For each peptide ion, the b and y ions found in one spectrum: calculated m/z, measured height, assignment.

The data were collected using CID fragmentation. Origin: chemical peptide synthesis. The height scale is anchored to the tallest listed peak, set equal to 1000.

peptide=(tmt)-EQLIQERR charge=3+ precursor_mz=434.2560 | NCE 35
166.1137 750 y2(2+)
175.1190 333 y1
230.6350 100 y3(2+)
294.6642 67 y4(2+)
331.2201 100 y2
351.2063 117 y5(2+)
359.2128 183 b1
407.7483 117 y6(2+)
460.2627 133 y3
471.7776 250 y7(2+)
487.2714 633 b2
563.8245 867 b7(2+)
588.3212 217 y4
600.3555 1000 b3
701.4053 33 y5
713.4395 217 b4
841.4981 67 b5
942.5479 33 y7
970.5406 467 b6

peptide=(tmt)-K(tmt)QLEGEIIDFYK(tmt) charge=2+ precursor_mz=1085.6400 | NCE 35
376.2757 170 y1
539.3391 130 y2
572.3423 80 b6(2+)
587.4281 190 b1
628.8843 50 b7(2+)
685.4264 70 b8(2+)
686.4075 950 y3
715.4867 170 b2
742.9399 220 b9(2+)
801.4344 240 y4
816.4741 70 b10(2+)
828.5707 140 b3
898.0057 20 b11(2+)
914.5185 150 y5
957.6133 410 b4
1014.6348 60 b5
1027.6025 160 y6
1143.6774 300 b6
1156.6451 30 y7
1213.6666 370 y8
1256.7615 210 b7
1342.7092 120 y9
1369.8456 180 b8
1455.7932 100 y10
1484.8724 1000 b9
1583.8518 80 y11
1631.9409 100 b10
1795.0042 80 b11

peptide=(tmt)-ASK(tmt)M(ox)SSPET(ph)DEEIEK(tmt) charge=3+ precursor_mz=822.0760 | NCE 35
301.2073 40 b1
373.2523 70 b3(2+)
376.2757 260 y1
388.2393 20 b2
446.7700 60 b4(2+)
490.2860 60 b5(2+)
505.3183 240 y2
533.8020 280 b6(2+)
582.3284 60 b7(2+)
586.7679 30 y7(2+)
618.4024 270 y3
646.8497 300 b8(2+)
651.2892 80 y8(2+)
699.8156 190 y9(2+)
737.3567 130 b9(2+)
743.3316 130 y10(2+)
745.4973 540 b3
747.4450 260 y4
786.8476 130 y11(2+)
794.8701 1000 b10(2+)
859.3914 180 b11(2+)
860.3653 80 y12(2+)
876.4876 420 y5
892.5327 70 b4
923.9127 120 b12(2+)
980.4548 130 b13(2+)
991.5145 480 y6
1038.9943 40 y13(2+)
1044.9761 100 b14(2+)
1066.5967 70 b6
1082.5103 20 y14(2+)
1172.5286 70 y7
1301.5712 60 y8
1398.6239 140 y9
1485.6559 170 y10

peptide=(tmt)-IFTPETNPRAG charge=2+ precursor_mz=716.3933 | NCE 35
303.1775 20 y3
308.1641 20 y6(2+)
343.2543 350 b1
400.2303 180 y4
421.2118 10 y8(2+)
490.3227 370 b2
514.2732 80 y5
545.2698 10 y10(2+)
591.3704 640 b3
615.3209 720 y6
643.3588 640 b9(2+)
678.8773 200 b10(2+)
688.4232 80 b4
744.3635 30 y7
817.4657 490 b5
841.4163 950 y8
918.5134 100 b6
942.4639 370 y9
1032.5563 460 b7
1089.5323 1000 y10
1129.6091 30 b8

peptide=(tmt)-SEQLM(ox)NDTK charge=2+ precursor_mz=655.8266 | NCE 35
239.1188 45 y4(2+)
248.1605 136 y2
317.2022 455 b1
363.1874 205 y3
433.2078 45 y7(2+)
446.2448 955 b2
477.2303 886 y4
497.7291 45 y8(2+)
574.3034 182 b3
624.2657 1000 y5
687.3875 114 b4
834.4229 659 b5
865.4084 500 y7
948.4658 409 b6
994.4510 227 y8
1063.4928 205 b7
1164.5404 23 b8

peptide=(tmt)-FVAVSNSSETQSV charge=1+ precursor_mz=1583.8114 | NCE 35
476.3070 260 b2
547.3442 600 b3
646.4125 820 b4
733.4446 370 b5
847.4875 380 b6
934.5195 450 b7
938.4061 20 y9
1021.5516 290 b8
1037.4746 10 y10
1108.5117 20 y11
1150.5941 990 b9
1207.5801 170 y12
1251.6418 720 b10
1379.7004 1000 b11
1466.7324 580 b12

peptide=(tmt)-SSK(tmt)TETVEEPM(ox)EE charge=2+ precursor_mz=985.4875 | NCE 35
404.2343 10 b2
424.1384 40 y3
521.1912 410 y4
546.8187 80 b6(2+)
596.3529 100 b7(2+)
650.2338 30 y5
660.8742 230 b8(2+)
725.3955 950 b9(2+)
761.4922 60 b3
773.9219 130 b10(2+)
779.2764 100 y6
783.8740 20 y11(2+)
827.3900 20 y12(2+)
847.4396 230 b11(2+)
862.5399 50 b4
878.3448 40 y7
911.9609 720 b12(2+)
991.5825 70 b5
1092.6301 90 b6
1108.4351 20 y9
1191.6985 340 b7
1209.4828 10 y10
1320.7411 380 b8
1449.7837 1000 b9
1566.7406 10 y11

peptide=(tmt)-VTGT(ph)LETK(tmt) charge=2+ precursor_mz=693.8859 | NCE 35
329.2386 200 b1
360.2287 20 y4(2+)
376.2757 390 y1
430.2863 80 b2
477.3234 440 y2
479.2464 40 y6(2+)
487.3078 110 b3
606.3660 280 y3
668.3218 170 b4
719.4501 1000 y4
781.4058 60 b5
900.4641 40 y5
910.4484 220 b6
957.4855 50 y6
1011.4961 100 b7
1058.5332 190 y7

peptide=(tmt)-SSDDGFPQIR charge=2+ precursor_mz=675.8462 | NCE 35
288.2030 10 y2
317.2022 40 b1
404.2343 30 b2
513.3143 130 y4
519.2612 490 b3
634.2881 970 b4
691.3096 60 b5
717.4042 1000 y6
832.4312 380 y7
838.3781 370 b6
947.4581 20 y8
1034.4901 50 y9
1063.4894 90 b8
1176.5735 80 b9

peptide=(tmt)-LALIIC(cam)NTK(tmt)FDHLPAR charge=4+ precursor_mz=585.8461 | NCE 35
175.1190 30 y1
246.1561 10 y2
297.1795 180 y5(2+)
343.2543 490 b1
354.6930 20 y6(2+)
404.9065 30 y8(3+)
414.2914 100 b2
428.2272 70 y7(2+)
438.5891 80 y9(3+)
456.2929 230 y4
476.6034 80 y10(3+)
527.3754 550 b3
529.9470 360 y11(3+)
567.6417 470 y12(3+)
593.3518 300 y5
605.3363 60 y13(3+)
606.8561 160 y8(2+)
629.0305 780 b12(3+)
640.4595 1000 b4
643.0310 50 y14(3+)
657.3800 380 y9(2+)
666.7101 530 y15(3+)
699.0761 40 b14(3+)
708.3787 120 y6
714.4015 410 y10(2+)
722.7552 140 b15(3+)
743.4650 160 b9(2+)
753.5436 420 b5
794.4168 1000 y11(2+)
816.9992 80 b10(2+)
850.9588 420 y12(2+)
855.4471 140 y7
874.5127 190 b11(2+)
907.5009 20 y13(2+)
913.5742 50 b6
943.0421 20 b12(2+)
999.5615 10 y15(2+)
1027.6172 30 b7

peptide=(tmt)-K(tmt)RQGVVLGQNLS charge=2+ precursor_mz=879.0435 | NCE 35
563.8767 110 b6(2+)
587.4281 60 b1
620.4187 100 b7(2+)
631.3409 20 y6
648.9294 80 b8(2+)
712.9587 240 b9(2+)
730.4094 20 y7
743.5292 40 b2
769.9802 1000 b10(2+)
826.5222 480 b11(2+)
829.4778 40 y8
871.5878 10 b3
928.6093 20 b4
1014.5579 10 y10
1027.6776 50 b5
1126.7461 70 b6
1170.6589 40 y11
1239.8302 40 b7
1296.8516 20 b8
1424.9102 20 b9